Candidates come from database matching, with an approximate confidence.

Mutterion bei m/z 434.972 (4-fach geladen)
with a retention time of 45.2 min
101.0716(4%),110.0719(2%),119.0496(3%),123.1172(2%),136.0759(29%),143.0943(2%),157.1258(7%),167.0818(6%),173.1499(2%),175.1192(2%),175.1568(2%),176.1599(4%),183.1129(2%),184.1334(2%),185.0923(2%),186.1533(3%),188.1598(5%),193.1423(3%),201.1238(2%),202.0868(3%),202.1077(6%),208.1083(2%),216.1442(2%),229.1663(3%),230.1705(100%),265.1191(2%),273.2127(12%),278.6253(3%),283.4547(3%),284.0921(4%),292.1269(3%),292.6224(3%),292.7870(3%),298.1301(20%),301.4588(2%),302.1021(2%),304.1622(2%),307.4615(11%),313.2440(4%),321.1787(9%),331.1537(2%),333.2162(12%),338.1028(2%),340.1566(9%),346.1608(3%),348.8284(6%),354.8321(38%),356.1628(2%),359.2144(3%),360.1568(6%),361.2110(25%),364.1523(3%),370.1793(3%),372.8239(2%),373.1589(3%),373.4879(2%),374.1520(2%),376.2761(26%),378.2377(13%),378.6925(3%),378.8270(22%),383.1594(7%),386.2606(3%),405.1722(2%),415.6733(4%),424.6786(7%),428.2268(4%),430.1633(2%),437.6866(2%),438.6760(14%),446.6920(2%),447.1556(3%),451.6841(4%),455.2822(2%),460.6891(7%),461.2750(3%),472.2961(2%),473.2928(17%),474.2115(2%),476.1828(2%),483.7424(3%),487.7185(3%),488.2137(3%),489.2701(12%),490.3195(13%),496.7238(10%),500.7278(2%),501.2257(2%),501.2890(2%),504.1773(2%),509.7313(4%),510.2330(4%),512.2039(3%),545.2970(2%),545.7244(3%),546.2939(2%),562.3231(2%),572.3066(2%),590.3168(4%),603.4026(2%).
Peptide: (tmt)-MQTYEVDLNK(tmt) plus a calcium ion in place of two protons (+37.947 Da), site not determined [fairly high]
Protein's organism: Mus musculus; Observed mass: 1735.859 Da
Marked peaks: 101.0716: Q immonium, 136.0759: Y immonium, 230.1705: whole tag, 333.2162: a1, 361.2110: b1, 370.1793: y4-NH3++, 376.2761: y1, 378.6925: y4++, 428.2268: y5++, 461.2750: a2, 473.2928: y2-NH3, 483.7424: y6-H2O++, 489.2701: b2, 490.3195: y2, 562.3231: a3, 572.3066: b3-H2O, 590.3168: b3, 603.4026: y3

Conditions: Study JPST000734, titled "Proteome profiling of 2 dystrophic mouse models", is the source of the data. Biological source: Mus musculus. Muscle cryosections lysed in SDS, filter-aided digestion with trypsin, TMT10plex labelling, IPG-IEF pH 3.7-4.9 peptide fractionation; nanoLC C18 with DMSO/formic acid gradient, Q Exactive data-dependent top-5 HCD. Sample details: strain: C57BL/6 background; material: tibialis anterior muscle; health: mixed: healthy and Duchenne muscular dystrophy models; time: 16 weeks of age; multiplexed genotypes: wild type, mdx, mdx52 (3 mice each); fraction: IEF fraction 44. The protease here was trypsin. Spectra were acquired by HCD fragmentation; the instrument was Q Exactive.